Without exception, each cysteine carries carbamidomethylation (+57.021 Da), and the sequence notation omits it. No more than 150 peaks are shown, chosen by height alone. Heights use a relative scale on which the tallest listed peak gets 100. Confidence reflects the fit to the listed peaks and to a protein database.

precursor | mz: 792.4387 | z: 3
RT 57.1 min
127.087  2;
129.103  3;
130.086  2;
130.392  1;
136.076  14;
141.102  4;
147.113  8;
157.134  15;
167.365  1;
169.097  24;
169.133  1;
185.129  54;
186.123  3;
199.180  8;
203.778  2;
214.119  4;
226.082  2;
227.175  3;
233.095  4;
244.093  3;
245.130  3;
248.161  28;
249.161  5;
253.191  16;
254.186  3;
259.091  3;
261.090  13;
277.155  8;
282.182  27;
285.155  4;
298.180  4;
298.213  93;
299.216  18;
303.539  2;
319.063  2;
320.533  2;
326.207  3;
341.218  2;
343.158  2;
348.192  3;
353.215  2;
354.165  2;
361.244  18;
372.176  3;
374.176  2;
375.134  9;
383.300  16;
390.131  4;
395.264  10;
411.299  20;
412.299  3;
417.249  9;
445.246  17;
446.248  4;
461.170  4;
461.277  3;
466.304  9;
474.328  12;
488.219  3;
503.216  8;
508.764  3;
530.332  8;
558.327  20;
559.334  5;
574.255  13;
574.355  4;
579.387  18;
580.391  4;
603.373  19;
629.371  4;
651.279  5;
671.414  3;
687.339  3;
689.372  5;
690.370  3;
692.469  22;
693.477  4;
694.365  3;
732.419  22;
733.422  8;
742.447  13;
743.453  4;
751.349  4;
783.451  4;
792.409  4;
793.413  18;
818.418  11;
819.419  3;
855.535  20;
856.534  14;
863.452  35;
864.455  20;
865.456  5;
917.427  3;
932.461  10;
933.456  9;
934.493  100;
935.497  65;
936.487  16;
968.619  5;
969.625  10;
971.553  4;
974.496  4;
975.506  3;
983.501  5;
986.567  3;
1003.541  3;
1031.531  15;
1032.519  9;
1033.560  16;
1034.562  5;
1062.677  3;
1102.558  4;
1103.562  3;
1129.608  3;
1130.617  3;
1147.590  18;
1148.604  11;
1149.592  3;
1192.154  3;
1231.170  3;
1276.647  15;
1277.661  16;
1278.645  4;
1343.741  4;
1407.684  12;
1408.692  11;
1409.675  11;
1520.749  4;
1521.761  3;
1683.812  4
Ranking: {"LALLPAIYLMENVAMEELITK": "99%"}
Mods: none | Formula: C109H183N23O31S2 | Share of listed intensity explained: 75% | Bond coverage: 18 of 20 | Protein match: Ectoderm-neural cortex protein 1 (ENC1, O14682) | Species: Homo sapiens | Residues whose order the peaks leave open: L1-A2, P5-A6
Peak identities: 934.493 -> y8, 298.213 -> b3, 935.497 -> y8 isotope, 185.129 -> b2, 863.452 -> y7, 248.161 -> y2, 282.182 -> int LPA, 169.097 -> int PA, 692.469 -> b7, 732.419 -> y6, 864.455 -> y7 isotope, 855.535 -> b8, 558.327 -> int PAIYL, 411.299 -> b4, 603.373 -> y5, 361.244 -> y3, 299.216 -> b3 isotope, 579.387 -> b6, 1147.590 -> y10, 445.246 -> int PAIY, 1033.560 -> y9, 383.300 -> a4, 1277.661 -> y11 isotope, 1276.647 -> y11, 157.134 -> a2, 856.534 -> b8 isotope, 136.076 -> Imm-Y, 261.090 -> int ME, 474.328 -> y4, 1407.684 -> y12, 1408.692 -> y12 isotope, 395.264 -> int ALLP, 375.134 -> int MEN, 147.113 -> y1, 733.422 -> y6 isotope, 199.180 -> int LL-CO, 277.155 -> int IY, 503.216 -> int MEEL, 689.372 -> int PAIYLM, 249.161 -> int IY-CO, 1034.562 -> y9 isotope, 968.619 -> b9, 865.456 -> y7 2nd isotope, 559.334 -> int PAIYL isotope, 233.095 -> int ME-CO, 390.131 -> int MEE, 461.170 -> int AMEE, 974.496 -> y17-NH3²⁺, 141.102 -> int PA-CO, 580.391 -> b6 isotope, 693.477 -> b7 isotope, 214.119 -> int NV, 285.155 -> int NVA, 446.248 -> int PAIY isotope, 461.277 -> int AIYL, 412.299 -> b4 isotope, 372.176 -> int EEL, 259.091 -> int EE, 488.219 -> int LMEN, 690.370 -> int PAIYLM isotope, 129.103 -> y1-H2O, 186.123 -> int NV-CO, 227.175 -> int LL, 348.192 -> int AIY, 508.764 -> y9-NH3²⁺, 244.093 -> int EN, 245.130 -> int LM, 226.082 -> int EN-H2O, 130.086 -> y1-NH3, 374.176 -> int LME, 343.158 -> int ENV, 354.165 -> int EEL-H2O

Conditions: In terms of species, the sample is from Homo sapiens. Proteins were digested with trypsin. For these spectra the fragmentation method was HCD.